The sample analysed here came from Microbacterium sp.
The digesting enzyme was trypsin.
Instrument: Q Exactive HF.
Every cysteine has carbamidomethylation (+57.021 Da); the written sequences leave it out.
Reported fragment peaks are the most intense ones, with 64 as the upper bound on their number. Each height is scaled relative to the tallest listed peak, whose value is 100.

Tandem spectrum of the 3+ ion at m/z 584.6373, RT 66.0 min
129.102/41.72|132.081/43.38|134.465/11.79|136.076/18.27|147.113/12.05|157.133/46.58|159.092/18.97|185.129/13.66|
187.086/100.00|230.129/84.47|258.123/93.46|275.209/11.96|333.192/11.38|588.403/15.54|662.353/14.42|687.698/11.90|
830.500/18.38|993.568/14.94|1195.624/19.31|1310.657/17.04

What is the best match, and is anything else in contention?
AWLADSDYNQVTLKK
Reliability: very strong, 99%
Lower-ranked matches: nothing close

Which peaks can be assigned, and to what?
mz,ion
258.123,b2
230.129,a2
157.133,internal-LA-CO
129.102,y1-H2O
1195.624,y10
159.092,immonium W
830.500,y7
136.076,immonium Y
1310.657,y11
588.403,y5
993.568,y8
185.129,internal-LA
147.113,y1
275.209,y2